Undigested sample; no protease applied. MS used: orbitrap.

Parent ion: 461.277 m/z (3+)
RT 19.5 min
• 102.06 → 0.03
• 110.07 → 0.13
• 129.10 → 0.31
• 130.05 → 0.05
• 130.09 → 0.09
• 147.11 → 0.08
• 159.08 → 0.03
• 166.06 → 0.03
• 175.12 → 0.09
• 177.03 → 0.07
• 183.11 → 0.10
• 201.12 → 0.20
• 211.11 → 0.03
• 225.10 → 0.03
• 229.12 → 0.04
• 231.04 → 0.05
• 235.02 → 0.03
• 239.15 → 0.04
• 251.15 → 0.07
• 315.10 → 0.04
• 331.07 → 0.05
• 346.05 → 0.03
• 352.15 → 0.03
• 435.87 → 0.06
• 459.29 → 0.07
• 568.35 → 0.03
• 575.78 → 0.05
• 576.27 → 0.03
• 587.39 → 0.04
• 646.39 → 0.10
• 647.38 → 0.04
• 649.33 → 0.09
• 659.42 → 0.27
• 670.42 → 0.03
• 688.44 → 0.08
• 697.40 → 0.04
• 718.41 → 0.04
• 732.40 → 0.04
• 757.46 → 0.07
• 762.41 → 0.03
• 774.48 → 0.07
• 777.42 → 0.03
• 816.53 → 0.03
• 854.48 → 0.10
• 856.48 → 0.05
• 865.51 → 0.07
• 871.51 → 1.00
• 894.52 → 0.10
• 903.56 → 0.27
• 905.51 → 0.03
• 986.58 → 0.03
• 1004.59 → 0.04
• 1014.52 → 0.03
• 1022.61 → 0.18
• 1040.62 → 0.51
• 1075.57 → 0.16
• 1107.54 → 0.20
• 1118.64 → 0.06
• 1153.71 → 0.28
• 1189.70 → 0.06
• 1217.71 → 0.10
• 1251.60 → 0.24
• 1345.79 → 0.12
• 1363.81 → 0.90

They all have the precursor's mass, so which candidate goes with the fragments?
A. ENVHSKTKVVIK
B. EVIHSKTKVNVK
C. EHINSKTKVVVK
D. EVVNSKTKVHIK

B

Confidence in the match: 99%
Annotation: 102.06 a1, 110.07 imm(H), 129.10 y1-H2O, 130.09 y1-NH3, 147.11 y1, 201.12 a2, 211.11 b2-H2O, 229.12 b2, 459.29 y4, 568.35 y10-H2O++, 587.39 y5, 670.42 y6-H2O, 688.44 y6, 777.42 b7-H2O, 816.53 y7, 903.56 y8, 905.51 b8-H2O, 1004.59 b9-H2O, 1022.61 b9, 1040.62 y9, 1118.64 b10-H2O, 1153.71 y10, 1217.71 b11-H2O